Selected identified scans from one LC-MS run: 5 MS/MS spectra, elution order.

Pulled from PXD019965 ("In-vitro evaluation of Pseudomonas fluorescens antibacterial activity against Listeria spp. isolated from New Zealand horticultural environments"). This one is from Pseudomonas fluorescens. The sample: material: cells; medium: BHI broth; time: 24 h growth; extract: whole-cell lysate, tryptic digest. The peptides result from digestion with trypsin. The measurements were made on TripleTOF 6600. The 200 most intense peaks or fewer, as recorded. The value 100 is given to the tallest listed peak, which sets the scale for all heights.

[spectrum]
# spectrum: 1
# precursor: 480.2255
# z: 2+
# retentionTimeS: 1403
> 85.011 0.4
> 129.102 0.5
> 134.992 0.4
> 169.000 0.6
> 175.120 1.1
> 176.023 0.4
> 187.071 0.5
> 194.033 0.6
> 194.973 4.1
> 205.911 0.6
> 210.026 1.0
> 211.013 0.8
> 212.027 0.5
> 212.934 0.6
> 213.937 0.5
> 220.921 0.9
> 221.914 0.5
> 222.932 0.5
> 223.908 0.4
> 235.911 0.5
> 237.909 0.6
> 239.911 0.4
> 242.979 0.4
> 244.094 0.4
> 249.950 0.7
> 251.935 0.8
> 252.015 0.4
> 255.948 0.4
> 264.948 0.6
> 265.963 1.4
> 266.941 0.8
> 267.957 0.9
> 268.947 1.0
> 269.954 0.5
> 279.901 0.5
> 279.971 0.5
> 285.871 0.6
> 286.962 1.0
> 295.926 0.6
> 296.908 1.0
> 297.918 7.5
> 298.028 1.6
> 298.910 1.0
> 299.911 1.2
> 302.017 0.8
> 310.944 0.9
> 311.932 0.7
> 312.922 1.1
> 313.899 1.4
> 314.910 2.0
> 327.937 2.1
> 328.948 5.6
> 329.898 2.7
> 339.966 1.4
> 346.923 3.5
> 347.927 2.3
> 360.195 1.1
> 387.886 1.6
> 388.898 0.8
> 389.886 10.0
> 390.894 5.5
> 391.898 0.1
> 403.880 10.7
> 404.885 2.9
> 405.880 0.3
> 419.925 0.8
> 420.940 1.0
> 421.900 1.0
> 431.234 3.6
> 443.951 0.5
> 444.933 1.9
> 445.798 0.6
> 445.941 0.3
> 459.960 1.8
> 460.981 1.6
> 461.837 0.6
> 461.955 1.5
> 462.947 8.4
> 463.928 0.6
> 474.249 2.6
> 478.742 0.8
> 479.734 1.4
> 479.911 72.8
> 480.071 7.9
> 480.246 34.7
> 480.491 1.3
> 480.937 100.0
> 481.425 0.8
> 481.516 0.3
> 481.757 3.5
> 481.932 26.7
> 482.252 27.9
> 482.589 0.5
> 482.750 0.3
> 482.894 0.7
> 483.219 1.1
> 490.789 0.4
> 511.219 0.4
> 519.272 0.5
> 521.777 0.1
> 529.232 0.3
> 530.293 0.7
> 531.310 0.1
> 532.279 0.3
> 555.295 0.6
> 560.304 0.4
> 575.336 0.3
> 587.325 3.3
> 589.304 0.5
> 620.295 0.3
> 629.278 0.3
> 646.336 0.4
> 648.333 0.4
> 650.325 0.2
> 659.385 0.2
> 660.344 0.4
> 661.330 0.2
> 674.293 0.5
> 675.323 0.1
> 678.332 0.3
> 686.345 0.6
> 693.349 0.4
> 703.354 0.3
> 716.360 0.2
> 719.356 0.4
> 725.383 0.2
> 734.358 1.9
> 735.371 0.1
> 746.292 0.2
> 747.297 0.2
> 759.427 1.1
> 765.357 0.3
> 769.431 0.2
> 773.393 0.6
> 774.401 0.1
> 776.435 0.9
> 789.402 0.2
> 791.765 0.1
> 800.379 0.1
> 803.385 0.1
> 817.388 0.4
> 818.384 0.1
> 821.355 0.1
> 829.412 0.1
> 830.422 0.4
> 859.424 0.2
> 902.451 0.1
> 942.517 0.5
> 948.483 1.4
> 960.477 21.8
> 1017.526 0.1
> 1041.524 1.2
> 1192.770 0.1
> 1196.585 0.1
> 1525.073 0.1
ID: EGGEGVAANR, probability 90%
Chemical formula: C37H62N14O16; Calculated monoisotopic mass: 958.4468 Da; Precursor error: -10.8 ppm; Matched intensity: 3%
Ions assigned: {"175.120": "y1", "187.071": "b2", "244.094": "b3", "360.195": "y3", "431.234": "y4", "511.219": "b6-H2O", "529.232": "b6", "587.325": "y6", "716.360": "y7", "773.393": "y8", "774.401": "y8 13C", "830.422": "y9"}

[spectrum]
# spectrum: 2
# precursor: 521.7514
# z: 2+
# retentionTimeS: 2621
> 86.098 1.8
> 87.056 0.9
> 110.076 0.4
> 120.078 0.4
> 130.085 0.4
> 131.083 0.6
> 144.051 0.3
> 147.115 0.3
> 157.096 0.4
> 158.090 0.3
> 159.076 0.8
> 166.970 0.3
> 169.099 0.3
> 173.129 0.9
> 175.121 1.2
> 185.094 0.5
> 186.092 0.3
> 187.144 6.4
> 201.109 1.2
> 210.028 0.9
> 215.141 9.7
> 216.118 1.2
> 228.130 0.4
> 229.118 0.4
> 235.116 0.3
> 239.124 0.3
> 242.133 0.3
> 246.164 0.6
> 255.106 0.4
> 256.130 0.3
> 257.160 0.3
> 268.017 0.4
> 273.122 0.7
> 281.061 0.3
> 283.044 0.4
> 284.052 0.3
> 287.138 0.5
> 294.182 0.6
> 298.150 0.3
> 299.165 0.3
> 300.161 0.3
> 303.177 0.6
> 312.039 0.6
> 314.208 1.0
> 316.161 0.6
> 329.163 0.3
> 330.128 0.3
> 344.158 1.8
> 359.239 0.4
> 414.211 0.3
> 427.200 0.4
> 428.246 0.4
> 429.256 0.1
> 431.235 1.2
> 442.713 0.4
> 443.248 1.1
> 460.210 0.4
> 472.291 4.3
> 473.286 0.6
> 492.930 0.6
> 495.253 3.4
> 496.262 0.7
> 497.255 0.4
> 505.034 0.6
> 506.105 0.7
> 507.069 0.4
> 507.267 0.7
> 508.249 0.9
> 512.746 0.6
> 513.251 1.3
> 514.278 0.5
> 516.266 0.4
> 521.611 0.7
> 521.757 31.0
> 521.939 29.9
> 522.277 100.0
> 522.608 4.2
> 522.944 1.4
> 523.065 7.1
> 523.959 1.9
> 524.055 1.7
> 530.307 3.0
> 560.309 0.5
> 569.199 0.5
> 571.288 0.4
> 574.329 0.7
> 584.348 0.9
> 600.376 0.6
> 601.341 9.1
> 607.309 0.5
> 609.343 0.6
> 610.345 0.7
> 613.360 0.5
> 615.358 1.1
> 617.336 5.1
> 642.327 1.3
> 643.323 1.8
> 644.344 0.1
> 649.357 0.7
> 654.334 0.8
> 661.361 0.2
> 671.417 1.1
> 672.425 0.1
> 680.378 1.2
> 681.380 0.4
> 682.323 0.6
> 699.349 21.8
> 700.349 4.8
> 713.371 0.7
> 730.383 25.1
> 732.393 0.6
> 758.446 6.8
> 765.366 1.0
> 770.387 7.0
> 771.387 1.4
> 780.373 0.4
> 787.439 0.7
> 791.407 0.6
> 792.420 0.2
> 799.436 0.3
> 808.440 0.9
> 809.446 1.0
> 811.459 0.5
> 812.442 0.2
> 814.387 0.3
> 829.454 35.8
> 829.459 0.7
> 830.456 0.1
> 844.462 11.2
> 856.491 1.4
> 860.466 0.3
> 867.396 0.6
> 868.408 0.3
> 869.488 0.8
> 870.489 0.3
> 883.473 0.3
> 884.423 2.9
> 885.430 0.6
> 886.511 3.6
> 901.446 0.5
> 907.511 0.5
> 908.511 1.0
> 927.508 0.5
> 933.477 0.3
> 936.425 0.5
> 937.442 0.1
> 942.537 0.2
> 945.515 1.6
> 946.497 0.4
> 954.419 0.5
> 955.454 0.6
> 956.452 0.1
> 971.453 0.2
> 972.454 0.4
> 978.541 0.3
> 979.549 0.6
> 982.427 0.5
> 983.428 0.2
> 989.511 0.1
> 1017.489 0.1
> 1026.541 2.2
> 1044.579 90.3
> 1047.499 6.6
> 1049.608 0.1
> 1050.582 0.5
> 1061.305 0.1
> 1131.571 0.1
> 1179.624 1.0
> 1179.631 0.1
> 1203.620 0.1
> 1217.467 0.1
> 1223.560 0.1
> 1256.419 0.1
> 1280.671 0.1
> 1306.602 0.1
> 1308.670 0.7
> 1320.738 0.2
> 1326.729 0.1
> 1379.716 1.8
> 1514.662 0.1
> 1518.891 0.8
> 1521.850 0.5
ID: ASNAGFSNFK, probability 90%
Chemical formula: C46H67N13O15; Calculated monoisotopic mass: 1041.4880 Da; Precursor error: +0.3 ppm; Matched intensity: 16%
Ions assigned: {"87.056": "imm(N)", "130.085": "y1-NH3", "131.083": "a2", "147.115": "y1", "159.076": "b2", "255.106": "b3-H2O", "273.122": "b3", "294.182": "y2", "316.161": "a4", "344.158": "b4", "495.253": "y4", "512.746": "precursor-H2O^2", "521.757": "precursor^2", "642.327": "y5", "682.323": "y6-NH3", "699.349": "y6", "700.349": "y6 13C", "770.387": "y7", "771.387": "y7 13C", "867.396": "y8-NH3", "884.423": "y8", "885.430": "y8 13C", "971.453": "y9"}
Likely also present: SPAEEAAVQAHPSIR, charge 3, m/z 521.60; its peaks: y1 175.121, b2 185.094, b3 256.130, y4 472.291, y7 808.440, y8 907.511

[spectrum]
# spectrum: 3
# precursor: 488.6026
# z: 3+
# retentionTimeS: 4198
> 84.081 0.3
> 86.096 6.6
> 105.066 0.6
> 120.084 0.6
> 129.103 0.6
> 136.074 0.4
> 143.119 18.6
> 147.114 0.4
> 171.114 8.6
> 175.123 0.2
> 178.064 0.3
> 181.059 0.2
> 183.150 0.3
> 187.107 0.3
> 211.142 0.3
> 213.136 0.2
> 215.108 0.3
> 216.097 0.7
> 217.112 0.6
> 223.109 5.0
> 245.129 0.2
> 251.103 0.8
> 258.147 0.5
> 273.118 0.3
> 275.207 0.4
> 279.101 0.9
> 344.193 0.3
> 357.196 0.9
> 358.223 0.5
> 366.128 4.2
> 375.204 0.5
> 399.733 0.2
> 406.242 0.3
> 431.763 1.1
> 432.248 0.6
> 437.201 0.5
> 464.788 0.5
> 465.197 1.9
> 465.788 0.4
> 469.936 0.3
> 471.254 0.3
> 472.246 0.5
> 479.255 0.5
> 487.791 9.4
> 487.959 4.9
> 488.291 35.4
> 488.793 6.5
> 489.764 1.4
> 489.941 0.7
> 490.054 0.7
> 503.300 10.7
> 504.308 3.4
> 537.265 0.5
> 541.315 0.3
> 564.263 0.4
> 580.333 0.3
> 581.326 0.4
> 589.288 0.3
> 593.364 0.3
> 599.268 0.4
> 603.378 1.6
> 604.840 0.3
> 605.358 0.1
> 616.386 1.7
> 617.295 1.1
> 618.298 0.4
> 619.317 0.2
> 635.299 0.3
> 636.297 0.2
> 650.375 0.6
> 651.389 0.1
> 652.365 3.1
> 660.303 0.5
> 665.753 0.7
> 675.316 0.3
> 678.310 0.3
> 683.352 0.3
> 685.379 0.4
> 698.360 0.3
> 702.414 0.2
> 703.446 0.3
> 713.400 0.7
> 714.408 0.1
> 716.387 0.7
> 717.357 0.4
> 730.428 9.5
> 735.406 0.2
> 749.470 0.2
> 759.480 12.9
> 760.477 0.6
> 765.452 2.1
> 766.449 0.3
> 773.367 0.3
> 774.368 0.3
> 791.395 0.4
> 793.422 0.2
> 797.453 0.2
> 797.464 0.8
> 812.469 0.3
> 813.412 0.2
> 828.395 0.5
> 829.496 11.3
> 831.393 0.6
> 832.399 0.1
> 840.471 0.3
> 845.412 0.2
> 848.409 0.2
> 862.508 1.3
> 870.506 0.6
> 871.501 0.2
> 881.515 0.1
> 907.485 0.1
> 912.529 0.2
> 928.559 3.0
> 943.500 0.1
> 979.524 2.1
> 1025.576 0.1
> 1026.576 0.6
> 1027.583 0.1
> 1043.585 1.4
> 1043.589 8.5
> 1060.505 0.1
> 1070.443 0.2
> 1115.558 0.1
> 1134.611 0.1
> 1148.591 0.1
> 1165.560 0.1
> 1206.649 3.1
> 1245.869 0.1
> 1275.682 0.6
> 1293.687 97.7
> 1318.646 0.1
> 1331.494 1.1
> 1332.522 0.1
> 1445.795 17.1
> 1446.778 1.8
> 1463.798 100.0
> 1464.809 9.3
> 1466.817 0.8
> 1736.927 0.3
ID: GLSYDVVNLPMKK, probability 99%
Chemical formula: C66H110N16O19S; Calculated monoisotopic mass: 1462.7854 Da; Precursor error: +0.4 ppm; Matched intensity: 70%
Ions assigned: {"84.081": "imm(K-NH3)", "86.096": "imm(L/I)", "129.103": "y1-H2O", "136.074": "imm(Y)", "143.119": "a2", "147.114": "y1", "171.114": "b2", "183.150": "int(LP-CO)", "211.142": "int(LP)", "223.109": "int(SY-CO)", "251.103": "int(SY)", "258.147": "b3", "275.207": "y2", "357.196": "int(PMK)", "366.128": "int(SYD)", "464.788": "y8^2", "465.197": "int(SYDV)", "503.300": "y4", "504.308": "y4 13C", "616.386": "y5", "617.295": "b6-H2O", "618.298": "b6-H2O 13C", "635.299": "b6", "713.400": "y6-NH3", "714.408": "y6-NH3 13C", "730.428": "y6", "812.469": "y7-NH3", "829.496": "y7", "831.393": "b8-NH3", "832.399": "b8-NH3 13C", "848.409": "b8", "928.559": "y8", "1025.576": "y9-H2O", "1026.576": "y9-NH3", "1027.583": "y9-NH3 13C", "1043.589": "y9", "1206.649": "y10", "1275.682": "y11-H2O", "1293.687": "y11", "1463.798": "precursor", "1464.809": "precursor 13C"}

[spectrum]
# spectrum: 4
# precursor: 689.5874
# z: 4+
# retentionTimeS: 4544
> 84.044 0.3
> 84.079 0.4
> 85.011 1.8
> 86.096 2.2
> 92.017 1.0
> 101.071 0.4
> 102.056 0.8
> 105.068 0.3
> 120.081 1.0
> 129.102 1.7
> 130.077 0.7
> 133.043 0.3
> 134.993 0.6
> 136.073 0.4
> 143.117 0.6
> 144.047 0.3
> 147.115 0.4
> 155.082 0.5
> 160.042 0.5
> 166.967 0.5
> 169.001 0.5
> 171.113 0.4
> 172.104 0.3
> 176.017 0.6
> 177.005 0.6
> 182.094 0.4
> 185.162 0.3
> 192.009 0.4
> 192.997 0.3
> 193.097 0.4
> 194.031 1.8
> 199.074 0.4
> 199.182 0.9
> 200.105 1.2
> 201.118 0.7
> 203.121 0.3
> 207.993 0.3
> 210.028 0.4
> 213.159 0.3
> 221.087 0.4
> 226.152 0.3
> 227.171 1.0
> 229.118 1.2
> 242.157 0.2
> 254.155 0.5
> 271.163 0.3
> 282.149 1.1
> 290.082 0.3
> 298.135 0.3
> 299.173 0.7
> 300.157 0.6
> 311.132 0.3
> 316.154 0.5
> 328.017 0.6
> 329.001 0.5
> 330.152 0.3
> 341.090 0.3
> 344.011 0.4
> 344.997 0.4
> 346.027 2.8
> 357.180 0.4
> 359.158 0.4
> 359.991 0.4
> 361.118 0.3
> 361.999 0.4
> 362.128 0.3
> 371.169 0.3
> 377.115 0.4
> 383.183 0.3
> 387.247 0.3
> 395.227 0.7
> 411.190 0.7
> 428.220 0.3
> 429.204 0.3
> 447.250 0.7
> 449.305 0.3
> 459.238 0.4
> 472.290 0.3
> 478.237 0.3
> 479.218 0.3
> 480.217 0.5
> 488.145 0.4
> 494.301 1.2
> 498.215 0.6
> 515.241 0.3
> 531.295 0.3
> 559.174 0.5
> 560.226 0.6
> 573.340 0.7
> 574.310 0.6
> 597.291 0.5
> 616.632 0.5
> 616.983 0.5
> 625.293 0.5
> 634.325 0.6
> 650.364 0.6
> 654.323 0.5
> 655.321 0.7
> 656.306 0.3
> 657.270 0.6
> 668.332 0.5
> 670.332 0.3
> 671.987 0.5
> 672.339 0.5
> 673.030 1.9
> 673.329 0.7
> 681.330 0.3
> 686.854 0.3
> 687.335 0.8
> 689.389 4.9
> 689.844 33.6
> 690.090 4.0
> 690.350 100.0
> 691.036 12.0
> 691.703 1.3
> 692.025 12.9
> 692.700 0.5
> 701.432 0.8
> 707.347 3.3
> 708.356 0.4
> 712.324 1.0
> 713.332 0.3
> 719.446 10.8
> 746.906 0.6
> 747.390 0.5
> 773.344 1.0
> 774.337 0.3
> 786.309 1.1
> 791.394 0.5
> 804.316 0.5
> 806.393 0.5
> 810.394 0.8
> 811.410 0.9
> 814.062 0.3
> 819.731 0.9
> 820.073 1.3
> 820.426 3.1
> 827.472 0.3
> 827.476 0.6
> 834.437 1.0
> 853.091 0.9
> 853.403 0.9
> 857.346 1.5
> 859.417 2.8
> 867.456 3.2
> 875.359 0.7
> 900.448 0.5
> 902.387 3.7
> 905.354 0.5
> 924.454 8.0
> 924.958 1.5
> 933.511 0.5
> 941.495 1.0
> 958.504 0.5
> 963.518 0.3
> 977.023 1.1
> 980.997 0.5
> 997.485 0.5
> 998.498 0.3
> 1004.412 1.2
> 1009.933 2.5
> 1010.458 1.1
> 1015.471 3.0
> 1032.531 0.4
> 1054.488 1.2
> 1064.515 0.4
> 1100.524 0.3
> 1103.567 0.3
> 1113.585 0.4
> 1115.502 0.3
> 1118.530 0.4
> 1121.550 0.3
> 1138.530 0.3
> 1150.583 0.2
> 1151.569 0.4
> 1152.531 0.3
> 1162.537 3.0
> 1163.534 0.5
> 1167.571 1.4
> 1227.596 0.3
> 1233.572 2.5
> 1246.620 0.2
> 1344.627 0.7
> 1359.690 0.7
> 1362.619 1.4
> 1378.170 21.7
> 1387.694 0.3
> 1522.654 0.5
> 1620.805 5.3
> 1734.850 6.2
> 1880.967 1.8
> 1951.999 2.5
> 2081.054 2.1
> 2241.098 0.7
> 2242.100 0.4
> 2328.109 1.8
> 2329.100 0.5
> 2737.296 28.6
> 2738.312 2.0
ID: QAVESC[+57.0215]EAFLEAERATEDPKVFTK, probability 99%
Chemical formula: C119H187N31O42S; Calculated monoisotopic mass: 2754.3171 Da; Precursor error: +1.2 ppm; Matched intensity: 20%
Ions assigned: {"84.044": "imm(E-H2O)", "84.079": "imm(K-NH3)", "86.096": "imm(L/I)", "101.071": "a1", "102.056": "imm(E)", "120.081": "imm(F)", "129.102": "y1-H2O", "133.043": "imm(C(cam))", "147.115": "y1", "182.094": "b2-H2O", "200.105": "b2", "282.149": "b3-NH3", "299.173": "b3", "300.157": "int(AVE)", "361.118": "int(C[+57.0215]EA)", "377.115": "int(ESC[+57.0215])", "395.227": "y3", "411.190": "b4-NH3", "428.220": "b4", "472.290": "int(PKVF)", "494.301": "y4", "498.215": "b5-NH3", "515.241": "b5", "573.340": "int(PKVFT)", "657.270": "b6-H2O", "701.432": "y6-H2O", "719.446": "y6", "786.309": "b7-H2O", "804.316": "b7", "819.731": "y21^3", "820.073": "y21^3 13C", "857.346": "b8-H2O", "867.456": "y15^2", "875.359": "b8", "963.518": "y8", "1004.412": "b9-H2O", "1009.933": "b18-H2O^2", "1032.531": "y18-NH3^2", "1378.170": "precursor^2", "1620.805": "y14", "1880.967": "y16", "1951.999": "y17", "2081.054": "y18", "2241.098": "y19", "2242.100": "y19 13C", "2328.109": "y20", "2329.100": "y20 13C"}

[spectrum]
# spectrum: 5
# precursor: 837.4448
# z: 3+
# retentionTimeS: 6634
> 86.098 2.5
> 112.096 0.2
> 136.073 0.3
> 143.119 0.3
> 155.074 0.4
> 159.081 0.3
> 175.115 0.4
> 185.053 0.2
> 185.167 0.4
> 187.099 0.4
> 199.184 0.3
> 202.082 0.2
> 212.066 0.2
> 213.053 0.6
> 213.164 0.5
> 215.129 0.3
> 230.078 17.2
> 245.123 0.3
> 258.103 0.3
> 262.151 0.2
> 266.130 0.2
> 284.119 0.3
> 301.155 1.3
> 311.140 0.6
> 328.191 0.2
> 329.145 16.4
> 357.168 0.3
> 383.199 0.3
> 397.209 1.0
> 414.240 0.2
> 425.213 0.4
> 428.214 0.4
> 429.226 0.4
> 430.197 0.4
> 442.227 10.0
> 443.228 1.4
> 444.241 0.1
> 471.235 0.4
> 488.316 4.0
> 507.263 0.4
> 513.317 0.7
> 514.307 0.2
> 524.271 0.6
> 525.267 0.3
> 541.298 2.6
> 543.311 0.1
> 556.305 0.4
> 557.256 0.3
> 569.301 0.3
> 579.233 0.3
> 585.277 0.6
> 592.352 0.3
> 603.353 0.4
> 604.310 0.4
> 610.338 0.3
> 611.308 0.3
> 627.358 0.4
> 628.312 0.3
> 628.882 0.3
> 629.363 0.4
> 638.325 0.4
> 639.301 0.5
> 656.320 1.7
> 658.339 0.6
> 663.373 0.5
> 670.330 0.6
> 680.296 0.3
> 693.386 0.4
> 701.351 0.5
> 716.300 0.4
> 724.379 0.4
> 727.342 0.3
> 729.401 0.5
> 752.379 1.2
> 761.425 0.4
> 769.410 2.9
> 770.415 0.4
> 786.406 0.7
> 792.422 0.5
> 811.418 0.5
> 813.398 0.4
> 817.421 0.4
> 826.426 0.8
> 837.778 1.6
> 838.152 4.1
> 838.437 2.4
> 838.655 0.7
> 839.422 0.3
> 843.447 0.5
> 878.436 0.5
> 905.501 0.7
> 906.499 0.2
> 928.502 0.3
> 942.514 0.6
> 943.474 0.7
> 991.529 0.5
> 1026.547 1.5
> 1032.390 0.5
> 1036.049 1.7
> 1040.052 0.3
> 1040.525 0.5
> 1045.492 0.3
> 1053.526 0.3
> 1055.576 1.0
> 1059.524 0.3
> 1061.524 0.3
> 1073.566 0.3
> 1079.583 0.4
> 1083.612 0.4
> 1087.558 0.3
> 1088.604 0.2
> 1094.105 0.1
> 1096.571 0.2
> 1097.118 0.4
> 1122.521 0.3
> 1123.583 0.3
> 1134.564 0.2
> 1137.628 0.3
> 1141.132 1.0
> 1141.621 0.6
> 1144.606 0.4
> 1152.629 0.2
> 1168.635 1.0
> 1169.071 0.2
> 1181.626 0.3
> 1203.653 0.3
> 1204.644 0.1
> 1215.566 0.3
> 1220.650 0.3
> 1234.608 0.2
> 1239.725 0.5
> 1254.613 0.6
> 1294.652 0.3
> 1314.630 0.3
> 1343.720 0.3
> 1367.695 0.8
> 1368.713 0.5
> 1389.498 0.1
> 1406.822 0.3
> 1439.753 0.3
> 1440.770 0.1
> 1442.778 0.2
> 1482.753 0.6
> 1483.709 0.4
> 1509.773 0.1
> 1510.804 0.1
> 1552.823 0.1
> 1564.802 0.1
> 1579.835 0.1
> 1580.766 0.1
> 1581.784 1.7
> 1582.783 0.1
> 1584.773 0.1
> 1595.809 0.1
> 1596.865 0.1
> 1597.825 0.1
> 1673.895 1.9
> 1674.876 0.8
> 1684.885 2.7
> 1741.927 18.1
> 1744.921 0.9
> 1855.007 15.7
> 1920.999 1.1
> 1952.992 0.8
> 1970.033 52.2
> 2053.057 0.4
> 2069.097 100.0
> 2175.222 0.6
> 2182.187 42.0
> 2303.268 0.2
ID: DNVIVDLGNNAEALLAREDIISR, probability 90%
Chemical formula: C106H180N32O38; Calculated monoisotopic mass: 2509.3136 Da; Precursor error: -0.4 ppm; Matched intensity: 83%
Ions assigned: {"86.098": "imm(L/I)", "202.082": "a2", "212.066": "b2-H2O", "213.053": "b2-NH3", "230.078": "b2", "245.123": "y2-NH3", "262.151": "y2", "301.155": "a3", "311.140": "b3-H2O", "329.145": "b3", "442.227": "b4", "443.228": "b4 13C", "488.316": "y4", "524.271": "b5-NH3", "541.298": "b5", "603.353": "y5", "639.301": "b6-NH3", "656.320": "b6", "693.386": "y12^2", "752.379": "b7-NH3", "769.410": "b7", "770.415": "b7 13C", "826.426": "b8", "1026.547": "y19-NH3^2", "1055.576": "y9-NH3", "1141.132": "y21^2", "1254.613": "b12", "1684.885": "y15", "1741.927": "y16", "1855.007": "y17", "1952.992": "y18-NH3", "1970.033": "y18", "2069.097": "y19", "2182.187": "y20"}